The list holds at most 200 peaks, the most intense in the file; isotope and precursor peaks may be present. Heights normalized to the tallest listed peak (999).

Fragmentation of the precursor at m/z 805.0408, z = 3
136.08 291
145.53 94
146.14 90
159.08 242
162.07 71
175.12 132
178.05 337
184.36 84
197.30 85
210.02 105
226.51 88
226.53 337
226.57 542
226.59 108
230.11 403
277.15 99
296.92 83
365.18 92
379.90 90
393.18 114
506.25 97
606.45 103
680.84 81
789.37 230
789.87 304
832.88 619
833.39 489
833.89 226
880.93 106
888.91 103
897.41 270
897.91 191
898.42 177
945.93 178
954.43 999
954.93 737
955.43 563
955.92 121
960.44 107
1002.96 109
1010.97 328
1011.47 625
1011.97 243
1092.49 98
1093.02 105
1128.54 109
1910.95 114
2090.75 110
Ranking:
  TGAYLNESGC(cam)GNVIASERPMMR, 90%
Modifications: carbamidomethylation on C10
Monoisotopic mass: 2412.0984 Da
Error: +0.9 ppm
Share of listed intensity explained: 69%
Bond coverage: 9 of 21
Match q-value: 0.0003
Residues the ladder does not order: T1-G2, G9-C10, G11-M21
Assigned peaks:
136.08: imm(Y)
159.08: b2
175.12: y1
230.11: b3
277.15: int. YL
365.18: a4
393.18: b4
506.25: b5
680.84: y12²⁺
789.37: y14²⁺
789.87: y14²⁺ 13C
832.88: y15²⁺
833.39: y15²⁺ 13C
833.89: y15²⁺ 13C2
888.91: y16-NH3²⁺
897.41: y16²⁺
897.91: y16²⁺ 13C
945.93: y17-NH3²⁺
954.43: y17²⁺
954.93: y17²⁺ 13C
955.43: y17²⁺ 13C2
960.44: y8-NH3
1010.97: y18²⁺
1011.47: y18²⁺ 13C
1092.49: y19²⁺

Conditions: Sample details: organism: Fervidobacterium sp; strain: DSM 21710; genome: CP126500. The protease used was trypsin. Spectrometer: Orbitrap Exploris 480.